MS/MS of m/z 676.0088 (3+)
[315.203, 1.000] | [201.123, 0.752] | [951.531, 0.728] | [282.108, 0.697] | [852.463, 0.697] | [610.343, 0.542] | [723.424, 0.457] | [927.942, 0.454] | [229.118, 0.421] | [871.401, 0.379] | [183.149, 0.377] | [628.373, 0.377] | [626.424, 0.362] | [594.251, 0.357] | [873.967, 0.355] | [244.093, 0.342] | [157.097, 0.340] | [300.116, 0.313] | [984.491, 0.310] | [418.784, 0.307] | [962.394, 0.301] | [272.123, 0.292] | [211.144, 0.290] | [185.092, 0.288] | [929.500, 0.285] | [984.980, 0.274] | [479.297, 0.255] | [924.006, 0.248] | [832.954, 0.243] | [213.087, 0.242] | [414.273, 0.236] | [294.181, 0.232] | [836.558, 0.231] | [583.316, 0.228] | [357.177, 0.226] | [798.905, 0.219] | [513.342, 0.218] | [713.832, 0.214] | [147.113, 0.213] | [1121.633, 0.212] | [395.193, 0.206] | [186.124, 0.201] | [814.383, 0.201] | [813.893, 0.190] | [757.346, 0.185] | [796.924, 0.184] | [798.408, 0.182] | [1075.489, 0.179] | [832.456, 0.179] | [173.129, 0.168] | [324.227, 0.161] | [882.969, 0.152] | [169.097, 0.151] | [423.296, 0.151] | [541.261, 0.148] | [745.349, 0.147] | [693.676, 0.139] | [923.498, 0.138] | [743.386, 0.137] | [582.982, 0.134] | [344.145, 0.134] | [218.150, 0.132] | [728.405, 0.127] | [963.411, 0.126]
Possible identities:
1. DPSIQGFC[+57.0215]GIVEIMK[+57.0215]FK - good
Theoretical neutral mass: 2025.0064 Da
Precursor error: -0.9 ppm
Backbone bonds with an ion: 13 of 16
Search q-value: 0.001
Source protein: Vitellogenin (NEMVEDRAFT_v1g205229, A7S177)
Location: 1027-1043
Protein's organism: Nematostella vectensis
Order not fixed by the main ion series: D1-P2, I4-Q5, G6-F7
Ions assigned: 147.11 [y1], 294.18 [y2], 479.30 [y3], 610.34 [y4], 723.42 [y5], 852.46 [y6], 951.53 [y7], 1121.63 [y9], 743.39 [y12^2], 213.09 [b2], 300.12 [b3], 541.26 [b5], 745.35 [b7], 962.39 [b9], 1075.49 [b10], 798.41 [y13-H2O^2], 798.91 [y13-NH3^2], 282.11 [b3-H2O], 395.19 [b4-H2O], 185.09 [a2], 272.12 [a3]

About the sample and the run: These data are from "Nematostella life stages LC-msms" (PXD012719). This sample is of Nematostella vectensis origin. The peptides come from proteins digested with trypsin. Acquisition details: instrument Q Exactive, fragmentation HCD.